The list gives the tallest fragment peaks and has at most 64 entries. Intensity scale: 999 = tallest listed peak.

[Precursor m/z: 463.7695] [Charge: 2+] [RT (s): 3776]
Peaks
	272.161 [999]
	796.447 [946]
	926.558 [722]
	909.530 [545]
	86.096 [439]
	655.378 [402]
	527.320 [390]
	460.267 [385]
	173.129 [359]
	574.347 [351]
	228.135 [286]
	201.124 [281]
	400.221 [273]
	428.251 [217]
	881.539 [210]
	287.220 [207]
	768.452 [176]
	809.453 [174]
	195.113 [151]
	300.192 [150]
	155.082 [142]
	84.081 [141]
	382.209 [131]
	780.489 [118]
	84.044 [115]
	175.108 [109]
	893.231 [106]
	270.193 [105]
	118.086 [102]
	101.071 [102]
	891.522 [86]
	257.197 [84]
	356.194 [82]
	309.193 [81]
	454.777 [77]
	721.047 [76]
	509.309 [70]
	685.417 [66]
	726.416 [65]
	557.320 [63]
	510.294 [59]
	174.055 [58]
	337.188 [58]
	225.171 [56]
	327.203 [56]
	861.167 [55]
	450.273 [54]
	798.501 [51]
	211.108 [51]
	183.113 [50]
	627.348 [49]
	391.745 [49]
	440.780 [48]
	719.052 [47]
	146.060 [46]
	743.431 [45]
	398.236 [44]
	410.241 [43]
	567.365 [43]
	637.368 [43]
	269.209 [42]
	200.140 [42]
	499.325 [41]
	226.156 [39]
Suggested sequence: SLVQVQPGV 0.99
Elemental formula: C41H71N11O13 | Mass error: +1.3 ppm | Bond coverage: 7 of 8 | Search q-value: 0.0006 | Organism: Homo sapiens
What each peak is:
| m/z | ion |
|---|---|
| 118.086 | y_1 |
| 175.108 | y_2 |
| 272.161 | y_3 |
| 400.221 | y_4 |
| 627.348 | y_6 |
| 726.416 | y_7 |
| 201.124 | b_2 |
| 300.192 | b_3 |
| 428.251 | b_4 |
| 527.320 | b_5 |
| 655.378 | b_6 |
| 809.453 | b_8 |
| 382.209 | y_4-H2O |
| 183.113 | b_2-H2O |
| 410.241 | b_4-H2O |
| 509.309 | b_5-H2O |
| 510.294 | b_5-NH3 |
| 637.368 | b_6-H2O |
| 173.129 | a_2 |
| 499.325 | a_5 |
| 327.203 | VQV internal |
| 356.194 | QVQ internal |
| 84.044 | immonium Q-NH3 |
| 86.096 | immonium L/I |
| 101.071 | immonium Q |

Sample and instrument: Sampled organism(s): Homo sapiens. No protease was added before measurement. Spectrometer: Orbitrap Fusion.